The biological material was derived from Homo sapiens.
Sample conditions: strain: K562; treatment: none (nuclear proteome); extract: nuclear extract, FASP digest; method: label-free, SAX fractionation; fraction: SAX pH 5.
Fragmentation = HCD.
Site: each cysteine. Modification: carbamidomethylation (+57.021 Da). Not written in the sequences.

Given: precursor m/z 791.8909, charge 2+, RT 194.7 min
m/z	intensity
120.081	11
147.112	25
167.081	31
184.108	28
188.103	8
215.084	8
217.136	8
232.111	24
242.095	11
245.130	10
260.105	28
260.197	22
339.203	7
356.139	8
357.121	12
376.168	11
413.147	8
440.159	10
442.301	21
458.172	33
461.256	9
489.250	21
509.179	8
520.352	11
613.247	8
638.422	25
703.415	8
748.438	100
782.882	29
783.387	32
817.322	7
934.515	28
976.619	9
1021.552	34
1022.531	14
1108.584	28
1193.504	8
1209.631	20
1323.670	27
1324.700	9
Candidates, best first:
1. QMNTSSWPMFLLK 99%
Monoisotopic mass: 1581.7684 Da; Intensity explained: 69%; Bond coverage: 9 of 12; Neutral mass: 1581.767 Da
Assignments:
120.081	11	imm F
147.112	25	y1+
167.081	31	n/a
184.108	28	n/a
188.103	8	n/a
215.084	8	n/a
217.136	8	n/a
232.111	24	a2+
242.095	11	b2-H2O+
245.130	10	n/a
260.105	28	b2+
260.197	22	y2+
339.203	7	n/a
356.139	8	b3-H2O+
357.121	12	b3-NH3+
376.168	11	int. PMF
413.147	8	n/a
440.159	10	n/a
442.301	21	n/a
458.172	33	b4-NH3+
461.256	9	n/a
489.250	21	int. PMFL
509.179	8	n/a
520.352	11	y4+
613.247	8	n/a
638.422	25	n/a
703.415	8	n/a
748.438	100	y6+
782.882	29	p-H2O++
783.387	32	p-H2O++ M+1
817.322	7	b7-H2O+
934.515	28	y7+
976.619	9	n/a
1021.552	34	y8+
1022.531	14	n/a
1108.584	28	y9+
1193.504	8	n/a
1209.631	20	y10+
1323.670	27	y11+
1324.700	9	n/a